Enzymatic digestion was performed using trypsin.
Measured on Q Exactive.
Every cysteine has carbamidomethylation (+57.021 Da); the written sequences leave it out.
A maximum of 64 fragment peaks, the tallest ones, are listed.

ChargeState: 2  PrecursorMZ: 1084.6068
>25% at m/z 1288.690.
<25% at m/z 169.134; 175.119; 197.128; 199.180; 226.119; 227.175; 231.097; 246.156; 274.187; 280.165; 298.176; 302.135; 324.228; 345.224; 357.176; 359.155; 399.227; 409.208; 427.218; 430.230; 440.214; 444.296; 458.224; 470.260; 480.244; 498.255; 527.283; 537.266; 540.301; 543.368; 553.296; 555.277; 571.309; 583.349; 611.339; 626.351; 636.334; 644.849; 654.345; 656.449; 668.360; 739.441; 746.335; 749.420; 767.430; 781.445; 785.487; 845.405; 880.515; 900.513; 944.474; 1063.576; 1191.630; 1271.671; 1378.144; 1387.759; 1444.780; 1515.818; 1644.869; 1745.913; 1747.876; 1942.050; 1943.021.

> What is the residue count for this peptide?
Residue count: 20.

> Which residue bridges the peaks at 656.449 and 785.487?
Between the peaks lies a gap of 129.038, matching glutamate (E), for which the residue mass is 129.043.

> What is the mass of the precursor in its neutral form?
2167.199 Da, which is the difference m/z − 1.00728 multiplied by 2.

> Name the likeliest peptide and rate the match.
IIPVTEAGVPQYDELVVVAR
Est. probability: 0.99

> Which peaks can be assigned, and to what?
- 169.134: internal-PV-CO
- 175.119: y_1
- 197.128: internal-PV
- 199.180: a_2
- 226.119: internal-PQ
- 227.175: b_2
- 231.097: internal-TE
- 246.156: y_2
- 280.165: internal-PVT-H2O
- 298.176: internal-PVT
- 302.135: internal-TEA
- 324.228: b_3
- 345.224: y_3
- 357.176: internal-EAGV
- 359.155: internal-TEAG
- 427.218: internal-PVTE
- 444.296: y_4
- 498.255: internal-PVTEA
- 555.277: internal-PVTEAG
- 636.334: y_11-NH3²⁺
- 644.849: y_11²⁺
- 656.449: y_6
- 746.335: internal-PQYDEL
- 781.445: b_8
- 785.487: y_7
- 880.515: b_9
- 900.513: y_8
- 1063.576: y_9
- 1191.630: y_10
- 1271.671: y_11-NH3
- 1288.690: y_11
- 1387.759: y_12
- 1444.780: y_13
- 1515.818: y_14
- 1644.869: y_15
- 1745.913: y_16

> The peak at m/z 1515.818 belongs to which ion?
m/z 1515.818: y_14, the last 14 residues (AGVPQYDELVVVAR), charge 1+.

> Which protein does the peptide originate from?
ABC transporter, substrate-binding protein (FRAAL1556, Q0RQG3), residues 201 to 220.

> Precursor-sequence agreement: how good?
m/z calculated: 1084.6017. Resulting error: +4.7 ppm.

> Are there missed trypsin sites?
Count: 0.